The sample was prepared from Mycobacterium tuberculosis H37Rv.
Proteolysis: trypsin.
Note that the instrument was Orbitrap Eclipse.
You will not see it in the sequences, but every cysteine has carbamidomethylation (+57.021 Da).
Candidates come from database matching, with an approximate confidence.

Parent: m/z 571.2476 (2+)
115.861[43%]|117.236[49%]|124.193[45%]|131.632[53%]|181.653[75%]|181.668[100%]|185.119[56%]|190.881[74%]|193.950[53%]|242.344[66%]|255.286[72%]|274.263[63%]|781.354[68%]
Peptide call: SASDPDADHAR (prob. 60%)
What each peak is: 781.354 -> y7